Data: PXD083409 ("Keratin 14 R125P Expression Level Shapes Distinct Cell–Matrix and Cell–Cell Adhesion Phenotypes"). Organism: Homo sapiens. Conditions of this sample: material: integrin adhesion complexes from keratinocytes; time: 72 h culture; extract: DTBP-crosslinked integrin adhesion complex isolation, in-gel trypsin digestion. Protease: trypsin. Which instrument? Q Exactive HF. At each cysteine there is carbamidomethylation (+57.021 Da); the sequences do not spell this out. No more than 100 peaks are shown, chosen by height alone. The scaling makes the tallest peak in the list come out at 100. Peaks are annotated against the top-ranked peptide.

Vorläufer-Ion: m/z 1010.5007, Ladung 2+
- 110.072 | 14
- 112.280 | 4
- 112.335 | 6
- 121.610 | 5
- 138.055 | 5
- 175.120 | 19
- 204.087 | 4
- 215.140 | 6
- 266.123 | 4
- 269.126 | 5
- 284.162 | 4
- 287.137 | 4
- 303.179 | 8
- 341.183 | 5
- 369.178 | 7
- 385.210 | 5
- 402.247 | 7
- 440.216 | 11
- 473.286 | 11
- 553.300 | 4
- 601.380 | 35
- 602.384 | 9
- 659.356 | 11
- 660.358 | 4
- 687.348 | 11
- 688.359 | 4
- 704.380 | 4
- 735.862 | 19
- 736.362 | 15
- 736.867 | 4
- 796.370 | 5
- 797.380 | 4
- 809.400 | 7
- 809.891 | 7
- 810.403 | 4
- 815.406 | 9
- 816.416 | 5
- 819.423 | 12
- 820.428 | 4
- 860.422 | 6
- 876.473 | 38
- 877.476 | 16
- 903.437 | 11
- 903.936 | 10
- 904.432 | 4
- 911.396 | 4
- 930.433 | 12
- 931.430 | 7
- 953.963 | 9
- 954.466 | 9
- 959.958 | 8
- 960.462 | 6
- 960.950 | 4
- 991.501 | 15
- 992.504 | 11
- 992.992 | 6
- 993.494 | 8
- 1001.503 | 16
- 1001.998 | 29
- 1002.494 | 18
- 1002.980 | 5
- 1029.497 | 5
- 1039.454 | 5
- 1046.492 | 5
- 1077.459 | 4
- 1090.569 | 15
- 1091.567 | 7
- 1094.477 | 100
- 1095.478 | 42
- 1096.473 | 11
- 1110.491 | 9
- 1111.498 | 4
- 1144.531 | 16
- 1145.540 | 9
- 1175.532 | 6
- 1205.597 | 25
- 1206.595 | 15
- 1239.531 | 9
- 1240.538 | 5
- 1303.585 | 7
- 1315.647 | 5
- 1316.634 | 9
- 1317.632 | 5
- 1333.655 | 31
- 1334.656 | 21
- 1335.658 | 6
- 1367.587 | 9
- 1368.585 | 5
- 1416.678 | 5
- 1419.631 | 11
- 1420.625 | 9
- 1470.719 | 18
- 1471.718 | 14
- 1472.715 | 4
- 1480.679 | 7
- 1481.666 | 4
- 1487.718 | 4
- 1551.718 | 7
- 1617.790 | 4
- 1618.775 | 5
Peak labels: {"175.120": "y_1 +R", "303.179": "y_2 +Q", "402.247": "y_3 +V", "473.286": "y_4 +A", "601.380": "y_5 +K", "876.473": "y_7 +GW[Dioxidation]", "991.501": "y_8 +D", "1090.569": "y_9 +V", "1205.597": "y_10 +D", "1333.655": "y_11 +Q", "1470.719": "y_12 +H", "735.862": "y_12++", "1617.790": "y_13 +F", "809.400": "y_13++", "903.437": "y_15++ +ST", "953.963": "y_16++ +T", "215.140": "b_2 +IT", "687.348": "b_6", "815.406": "b_7 +Q", "930.433": "b_8 +D", "1029.497": "b_9 +V", "1144.531": "b_10 +D", "1419.631": "b_12 +GW[Dioxidation]", "1618.775": "b_14 +KA", "809.891": "b_14++", "1315.647": "y_11-H2O", "1316.634": "y_11-NH3", "284.162": "b_3-H2O", "385.210": "b_4-H2O", "659.356": "a_6", "1001.503": "precursor-H2O++", "1001.998": "precursor-NH3++", "110.072": "immonium H", "602.384": "y_5 iso1", "660.358": "a_6 iso1", "736.362": "y_12++ iso1", "736.867": "y_12++ iso2", "816.416": "b_7 iso1", "877.476": "y_7 iso1", "903.936": "y_15++ iso1", "904.432": "y_15++ iso2", "931.430": "b_8 iso1", "954.466": "y_16++ iso1", "992.504": "y_8 iso1", "1002.494": "precursor-NH3++ iso1", "1091.567": "y_9 iso1", "1145.540": "b_10 iso1", "1206.595": "y_10 iso1", "1317.632": "y_11-NH3 iso1", "1334.656": "y_11 iso1", "1335.658": "y_11 iso2", "1420.625": "b_12 iso1", "1471.718": "y_12 iso1", "1472.715": "y_12 iso2"}
Top candidate: ITSTFHQDVDGW[Dioxidation]KAVQR
Chance of being right: 0.90
PTMs: dioxidation on W12
Precursor error: +2.9 ppm
Intensity explained: 62%
Bonds covered: 14 of 16
Source protein: Laminin subunit gamma-2 (LAMC2, Q13753)